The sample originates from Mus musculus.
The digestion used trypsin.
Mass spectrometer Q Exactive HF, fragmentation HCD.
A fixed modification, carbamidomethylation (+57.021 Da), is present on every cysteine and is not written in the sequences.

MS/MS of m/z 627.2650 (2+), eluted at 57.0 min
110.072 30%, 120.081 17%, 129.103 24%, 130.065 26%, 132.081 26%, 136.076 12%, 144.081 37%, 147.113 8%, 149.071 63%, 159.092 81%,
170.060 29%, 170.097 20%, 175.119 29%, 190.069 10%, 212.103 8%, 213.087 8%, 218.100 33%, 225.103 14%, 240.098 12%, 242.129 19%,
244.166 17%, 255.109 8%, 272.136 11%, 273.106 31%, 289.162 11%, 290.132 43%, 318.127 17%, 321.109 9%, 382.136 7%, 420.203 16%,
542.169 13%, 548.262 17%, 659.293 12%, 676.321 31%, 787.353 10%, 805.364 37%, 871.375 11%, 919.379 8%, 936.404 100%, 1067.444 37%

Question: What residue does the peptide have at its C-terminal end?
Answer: Arginine, R.

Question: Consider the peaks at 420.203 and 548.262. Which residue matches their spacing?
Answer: The spacing comes out at 128.059. That corresponds to glutamine (Q), residue mass 128.059.

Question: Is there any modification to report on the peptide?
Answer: None to report.

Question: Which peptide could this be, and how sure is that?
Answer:
1. WMMEQQMNR: confident

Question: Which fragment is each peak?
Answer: {"175.119": "y1", "289.162": "y2", "420.203": "y3", "548.262": "y4", "676.321": "y5", "805.364": "y6", "936.404": "y7", "1067.444": "y8", "318.127": "b2", "272.136": "y2-17", "659.293": "y5-17", "787.353": "y6-18", "919.379": "y7-17", "290.132": "a2", "159.092": "imm(W)"}

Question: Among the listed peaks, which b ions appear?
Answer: b2.

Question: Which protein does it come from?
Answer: Dimethylaniline monooxygenase [N-oxide-forming] 2 (Fmo2, Q8K2I3), residues 254 to 262.

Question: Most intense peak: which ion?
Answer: m/z 936.404 is identified as y7, representing the last 7 residues (MEQQMNR), charge 1+.